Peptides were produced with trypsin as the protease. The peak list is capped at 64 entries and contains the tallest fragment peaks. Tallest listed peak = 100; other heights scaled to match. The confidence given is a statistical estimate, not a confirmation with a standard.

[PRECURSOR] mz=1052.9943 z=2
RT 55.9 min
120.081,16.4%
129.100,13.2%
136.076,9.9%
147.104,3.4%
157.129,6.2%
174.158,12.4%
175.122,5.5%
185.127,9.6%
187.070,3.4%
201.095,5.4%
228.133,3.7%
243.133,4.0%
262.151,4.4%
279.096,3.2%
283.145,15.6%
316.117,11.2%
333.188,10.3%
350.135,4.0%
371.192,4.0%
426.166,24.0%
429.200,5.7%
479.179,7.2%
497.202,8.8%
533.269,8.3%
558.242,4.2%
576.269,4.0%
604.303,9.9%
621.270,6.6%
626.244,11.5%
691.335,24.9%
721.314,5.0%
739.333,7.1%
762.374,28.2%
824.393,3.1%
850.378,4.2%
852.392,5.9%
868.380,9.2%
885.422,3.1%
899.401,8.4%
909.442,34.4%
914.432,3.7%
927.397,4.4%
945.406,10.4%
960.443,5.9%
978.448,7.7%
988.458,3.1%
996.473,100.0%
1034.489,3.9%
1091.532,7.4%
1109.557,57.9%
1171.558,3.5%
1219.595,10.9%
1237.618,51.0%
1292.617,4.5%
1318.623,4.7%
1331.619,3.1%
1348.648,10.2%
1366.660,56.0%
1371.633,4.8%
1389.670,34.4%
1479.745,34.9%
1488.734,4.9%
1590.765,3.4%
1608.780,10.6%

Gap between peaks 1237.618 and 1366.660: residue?
The spacing of 129.042 matches glutamate (E), whose residue mass is 129.043.

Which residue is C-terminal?
R = arginine.

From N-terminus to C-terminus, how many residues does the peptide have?
It has 19 residues.

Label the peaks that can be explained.
y1 175.122
y2 262.151
y3 333.188
y5 533.269
y6 604.303
y7 691.335
y8 762.374
y9 909.442
y10 996.473
y11 1109.557
y12 1237.618
y13 1366.660
y14 1479.745
y15 1608.780
b3 426.166
b4 497.202
b5 626.244
b6 739.333
b7 868.380
y12-H2O 1219.595
y13-H2O 1348.648
y15-H2O 1590.765
b6-H2O 721.314
a2 283.145
internal DA 187.070
internal EL 243.133
internal YD 279.096
internal DAE 316.117
internal YDA 350.135
internal LEQ 371.192
internal DAEL 429.200
internal YDAE 479.179
immonium F 120.081
immonium Y 136.076

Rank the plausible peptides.
1) FYDAELEQLSFASAAEASR (99%)

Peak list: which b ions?
b3, b4, b5, b6 and b7.